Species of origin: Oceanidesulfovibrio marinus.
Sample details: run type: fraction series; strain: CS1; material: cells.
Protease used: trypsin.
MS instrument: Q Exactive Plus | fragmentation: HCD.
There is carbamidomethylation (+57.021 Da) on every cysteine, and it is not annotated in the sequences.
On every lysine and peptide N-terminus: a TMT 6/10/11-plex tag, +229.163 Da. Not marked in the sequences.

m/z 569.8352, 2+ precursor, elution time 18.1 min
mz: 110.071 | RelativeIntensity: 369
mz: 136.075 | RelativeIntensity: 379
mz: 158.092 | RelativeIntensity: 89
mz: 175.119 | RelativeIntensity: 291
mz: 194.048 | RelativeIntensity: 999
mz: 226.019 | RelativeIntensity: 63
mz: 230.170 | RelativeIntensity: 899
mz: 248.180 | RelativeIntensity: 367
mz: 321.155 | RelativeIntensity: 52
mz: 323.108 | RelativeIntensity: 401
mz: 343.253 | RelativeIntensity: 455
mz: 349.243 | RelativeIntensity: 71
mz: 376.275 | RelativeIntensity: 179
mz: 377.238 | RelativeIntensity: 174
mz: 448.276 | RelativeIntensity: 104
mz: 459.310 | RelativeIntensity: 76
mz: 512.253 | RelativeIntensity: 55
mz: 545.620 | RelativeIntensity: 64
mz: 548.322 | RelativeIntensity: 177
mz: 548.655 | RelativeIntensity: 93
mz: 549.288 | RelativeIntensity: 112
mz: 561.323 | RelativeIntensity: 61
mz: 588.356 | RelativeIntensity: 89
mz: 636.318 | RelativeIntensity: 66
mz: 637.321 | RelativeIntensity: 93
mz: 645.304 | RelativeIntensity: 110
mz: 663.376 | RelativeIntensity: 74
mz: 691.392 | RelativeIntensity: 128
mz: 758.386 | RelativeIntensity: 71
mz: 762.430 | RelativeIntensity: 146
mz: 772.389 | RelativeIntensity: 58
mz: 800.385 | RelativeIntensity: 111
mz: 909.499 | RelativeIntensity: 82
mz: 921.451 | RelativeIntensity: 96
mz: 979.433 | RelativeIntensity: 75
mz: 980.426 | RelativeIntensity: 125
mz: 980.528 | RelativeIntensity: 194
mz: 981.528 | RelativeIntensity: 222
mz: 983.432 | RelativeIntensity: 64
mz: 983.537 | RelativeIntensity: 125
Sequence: FAGGSNK
Match confidence: probable, 90%
Modified residues: only the fixed ones; Cleavages seen: 3 of 6; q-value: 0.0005; Protein's organism: Oceanidesulfovibrio marinus; Residues the ladder does not order: G3-N6
Ion assignments:
| m/z | ion |
|---|---|
| 230.170 | intact tag |
| 349.243 | a1+ |
| 376.275 | y1+ |
| 377.238 | b1+ |
| 448.276 | b2+ |
| 561.323 | precursor-NH3++ |
| 691.392 | y5+ |
| 762.430 | y6+ |